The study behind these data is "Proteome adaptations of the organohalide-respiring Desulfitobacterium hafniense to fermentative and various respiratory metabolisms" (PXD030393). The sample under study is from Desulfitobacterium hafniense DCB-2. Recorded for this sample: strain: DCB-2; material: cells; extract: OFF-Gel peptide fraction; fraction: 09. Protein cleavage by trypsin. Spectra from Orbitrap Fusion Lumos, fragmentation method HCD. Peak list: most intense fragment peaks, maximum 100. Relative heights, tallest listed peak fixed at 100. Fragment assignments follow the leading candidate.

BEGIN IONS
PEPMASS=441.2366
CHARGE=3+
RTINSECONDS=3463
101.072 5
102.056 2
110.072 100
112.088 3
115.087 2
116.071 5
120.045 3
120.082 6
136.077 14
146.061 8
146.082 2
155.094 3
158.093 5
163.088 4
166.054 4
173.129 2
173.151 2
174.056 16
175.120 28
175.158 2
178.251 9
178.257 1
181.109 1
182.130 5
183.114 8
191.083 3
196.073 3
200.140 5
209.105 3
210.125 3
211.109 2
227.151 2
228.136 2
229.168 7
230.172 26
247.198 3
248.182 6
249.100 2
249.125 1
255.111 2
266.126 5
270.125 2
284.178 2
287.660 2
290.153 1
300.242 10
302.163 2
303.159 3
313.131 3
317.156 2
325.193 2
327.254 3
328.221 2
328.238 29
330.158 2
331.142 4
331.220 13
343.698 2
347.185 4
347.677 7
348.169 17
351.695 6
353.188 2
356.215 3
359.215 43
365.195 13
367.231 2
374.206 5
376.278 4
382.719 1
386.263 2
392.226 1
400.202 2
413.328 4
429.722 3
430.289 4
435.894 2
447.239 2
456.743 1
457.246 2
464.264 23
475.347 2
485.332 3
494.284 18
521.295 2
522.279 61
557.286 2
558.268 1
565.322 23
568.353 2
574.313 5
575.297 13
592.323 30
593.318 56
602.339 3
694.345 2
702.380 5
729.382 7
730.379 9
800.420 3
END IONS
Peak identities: 110.072 [imm. H]; 522.279 [b2]; 593.318 [b3]; 359.215 [b1]; 592.323 [y4]; 175.120 [y1]; 230.172 [intact tag]; 565.322 [a3]; 464.264 [y3]; 494.284 [a2]; 348.169 [y2-NH3]; 136.077 [imm. Y]; 365.195 [y2]; 331.220 [a1]; 730.379 [b4]; 729.382 [y5]; 574.313 [y4-H2O]; 101.072 [imm. Q]; 158.093 [y1-NH3]; 702.380 [a4]; 266.126 [int. HQ]; 200.140 [int. QV-CO]; 347.185 [y2-H2O]; 209.105 [int. AH]; 112.088 [imm. R-NH3]; 429.722 [b5²⁺]; 800.420 [y6]; 228.136 [int. QV]; 447.239 [y3-NH3]; 102.056 [imm. E]; 181.109 [int. AH-CO]; 290.153 [int. VW(+3.99)]
Call: (+229.16)-EYAHQVW(+3.99)R (high, 90%)
Chemical formula: C57[13C]4H89N16[15N]O16 | Share of listed intensity explained: 67% | Bond coverage: 7 of 7 | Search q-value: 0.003 | From protein: Alpha-1,4 glucan phosphorylase (Dhaf_3199, B8G1G6) | Protein's organism: Desulfitobacterium hafniense | Precursor neutral mass: 1320.688 Da